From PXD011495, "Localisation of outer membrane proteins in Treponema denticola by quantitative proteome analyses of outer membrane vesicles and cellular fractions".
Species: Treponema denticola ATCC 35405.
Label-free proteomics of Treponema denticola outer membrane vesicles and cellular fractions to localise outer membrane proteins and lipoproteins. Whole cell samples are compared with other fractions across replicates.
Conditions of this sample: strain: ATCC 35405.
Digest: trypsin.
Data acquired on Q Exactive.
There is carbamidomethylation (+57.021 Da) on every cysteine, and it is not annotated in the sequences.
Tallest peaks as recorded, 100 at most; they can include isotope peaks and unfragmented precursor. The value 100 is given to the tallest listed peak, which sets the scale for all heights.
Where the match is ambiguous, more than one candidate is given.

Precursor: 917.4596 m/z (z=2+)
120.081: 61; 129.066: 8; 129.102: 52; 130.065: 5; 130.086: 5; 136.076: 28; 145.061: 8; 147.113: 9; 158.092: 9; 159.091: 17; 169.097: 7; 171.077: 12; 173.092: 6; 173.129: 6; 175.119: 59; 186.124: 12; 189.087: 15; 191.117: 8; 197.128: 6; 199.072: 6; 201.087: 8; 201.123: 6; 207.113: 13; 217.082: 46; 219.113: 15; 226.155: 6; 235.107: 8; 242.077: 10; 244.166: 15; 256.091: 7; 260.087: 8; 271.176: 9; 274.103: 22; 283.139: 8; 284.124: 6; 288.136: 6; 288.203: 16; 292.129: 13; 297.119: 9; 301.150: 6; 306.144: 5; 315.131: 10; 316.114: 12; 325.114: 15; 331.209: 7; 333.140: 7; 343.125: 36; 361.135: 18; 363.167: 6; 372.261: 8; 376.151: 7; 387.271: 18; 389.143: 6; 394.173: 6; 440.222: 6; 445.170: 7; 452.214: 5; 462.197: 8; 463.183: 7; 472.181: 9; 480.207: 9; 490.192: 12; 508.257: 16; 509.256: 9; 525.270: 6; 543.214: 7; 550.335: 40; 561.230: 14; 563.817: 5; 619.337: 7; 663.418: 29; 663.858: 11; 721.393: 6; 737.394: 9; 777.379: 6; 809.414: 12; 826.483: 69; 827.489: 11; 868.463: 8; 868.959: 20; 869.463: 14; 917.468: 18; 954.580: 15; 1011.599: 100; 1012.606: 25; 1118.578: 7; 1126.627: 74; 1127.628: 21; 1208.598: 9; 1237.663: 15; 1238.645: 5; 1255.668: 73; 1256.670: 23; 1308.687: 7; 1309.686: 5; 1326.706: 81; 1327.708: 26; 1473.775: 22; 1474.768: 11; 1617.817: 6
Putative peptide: TDGSFAEDGKYIYVLR (90%)
Modifications: none; Elemental formula: C83H124N20O27; Monoisotopic mass: 1832.8945 Da; Intensity explained: 76%; Bond coverage: 14 of 15; Protein: OmpA family protein (TDE_2028, Q73L37); Residues: 732-747
Peak identities:
imm(F)	120.081
imm(Y)	136.076
GS internal	145.061
y1-17	158.092
AE-28 internal	173.092
y1	175.119
GK internal	186.124
a2	189.087
FA-28 internal	191.117
b2-18	199.072
AE internal	201.087
SF-28 internal	207.113
b2	217.082
FA internal	219.113
SF internal	235.107
DGS-18 internal	242.077
b3-18	256.091
DGS internal	260.087
y2-17	271.176
b3	274.103
SFA-18 internal	288.136
y2	288.203
GSF internal	292.129
DGK internal	301.150
SFA internal	306.144
AED internal	316.114
a4	333.140
b4-18	343.125
b4	361.135
GSFA internal	363.167
y3	387.271
YIY internal	440.222
FAED internal	463.183
b5-18	490.192
y4	550.335
b6-18	561.230
y9^2	563.817
y10-18^2	619.337
y5	663.418
y11^2	663.858
y12^2	737.394
y14^2	809.414
y6	826.483
y6 M+1	827.489
y7	954.580
y8	1011.599
y8 M+1	1012.606
y9	1126.627
y9 M+1	1127.628
y10-18	1237.663
y10-17	1238.645
y10	1255.668
y10 M+1	1256.670
y11-18	1308.687
y11-18 M+1	1309.686
y11	1326.706
y11 M+1	1327.708
y12	1473.775
y12 M+1	1474.768
y14	1617.817